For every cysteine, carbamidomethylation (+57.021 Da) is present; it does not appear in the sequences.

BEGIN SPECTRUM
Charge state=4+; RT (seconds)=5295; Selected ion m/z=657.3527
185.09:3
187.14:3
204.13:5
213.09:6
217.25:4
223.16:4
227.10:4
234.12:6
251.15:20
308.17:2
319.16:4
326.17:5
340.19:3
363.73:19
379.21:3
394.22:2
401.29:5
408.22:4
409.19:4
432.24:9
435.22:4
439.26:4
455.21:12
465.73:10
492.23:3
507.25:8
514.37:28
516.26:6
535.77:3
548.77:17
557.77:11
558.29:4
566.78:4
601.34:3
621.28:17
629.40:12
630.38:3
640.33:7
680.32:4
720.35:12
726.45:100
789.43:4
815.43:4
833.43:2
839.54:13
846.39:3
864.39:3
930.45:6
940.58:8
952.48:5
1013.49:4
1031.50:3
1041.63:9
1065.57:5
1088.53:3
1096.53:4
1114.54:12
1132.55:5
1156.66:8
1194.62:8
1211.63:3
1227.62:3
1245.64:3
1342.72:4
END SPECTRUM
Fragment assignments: 204.13: y2; 435.22: y5; 621.28: y7; 720.35: y8; 833.43: y9; 789.43: b7; 952.48: b8; 1065.57: b9; 1194.62: b10; 815.43: y9-H2O; 408.22: y9-H2O^2+
Proposed sequence: AIRDVSFYLEKGETLAIVGESGSGK, 0.90
Mods: none; Precursor mass error: +6.4 ppm; Intensity explained: 14%; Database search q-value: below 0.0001; Organism: Streptococcus mutans; Neutral mass: 2625.382 Da
Probable co-eluting peptide: LHLGHAWDTTLPDIIIR/3 at m/z 657.70, with 251.15: b2; 401.29: y3; 514.37: y4; 629.40: y5; 726.45: y6; 839.54: y7; 930.45: b8; 940.58: y8; 1031.50: b9; 1041.63: y9; 1132.55: b10; 1156.66: y10; 1245.64: b11

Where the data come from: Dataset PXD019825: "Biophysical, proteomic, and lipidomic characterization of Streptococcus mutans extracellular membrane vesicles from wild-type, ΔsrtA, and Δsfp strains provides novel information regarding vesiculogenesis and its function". Taxon: Streptococcus mutans serotype C. Experimental condition: material: cytoplasmic membrane; medium: Terleckyj defined medium; genotype: wild type. Peptides were generated by digestion with trypsin. Analysis was carried out on Q Exactive HF.